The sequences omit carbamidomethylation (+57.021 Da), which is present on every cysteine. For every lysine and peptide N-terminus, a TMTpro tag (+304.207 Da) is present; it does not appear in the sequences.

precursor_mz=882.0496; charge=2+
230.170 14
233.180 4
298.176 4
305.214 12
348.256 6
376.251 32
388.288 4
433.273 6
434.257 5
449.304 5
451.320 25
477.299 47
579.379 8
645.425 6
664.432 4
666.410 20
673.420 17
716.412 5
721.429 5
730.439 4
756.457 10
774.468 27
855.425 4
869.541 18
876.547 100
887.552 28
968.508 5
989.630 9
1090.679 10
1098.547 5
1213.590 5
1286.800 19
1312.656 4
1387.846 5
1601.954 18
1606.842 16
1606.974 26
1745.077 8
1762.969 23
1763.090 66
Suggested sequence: ATPVTIPLSQK
Match confidence: 0.99
PTMs: only the fixed ones
Explained intensity: 74%
Backbone bonds with an ion: 8 of 10
Protein: Programmed cell death 6-interacting protein (PDCD6IP, A0A9F5ID16)
Location: 344-354
Observed mass: 1762.085 Da
Residues the ladder does not order: P3-V4, P7-L8
Fragment assignments: [(298.176, "int TPV"), (305.214, "cleaved tag"), (348.256, "a1"), (376.251, "b1"), (449.304, "a2"), (451.320, "y1"), (477.299, "b2"), (579.379, "y2"), (645.425, "a4"), (666.410, "y3"), (673.420, "b4"), (756.457, "b5-H2O"), (774.468, "b5"), (869.541, "b6-H2O"), (876.547, "y5"), (887.552, "b6"), (989.630, "y6"), (1090.679, "y7"), (1286.800, "y9"), (1387.846, "y10"), (1763.090, "prec")]

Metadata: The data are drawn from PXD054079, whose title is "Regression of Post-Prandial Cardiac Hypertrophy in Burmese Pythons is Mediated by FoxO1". The sample material stems from Python bivittatus. Sample details: material: heart ventricle tissue; mixed: pooled feeding timepoints (TMT multiplex). Protein digestion was performed with trypsin. Data acquired on Q Exactive HF-X. Multiply charged fragments may be listed at their singly charged m/z, since the data were charge-deconvoluted.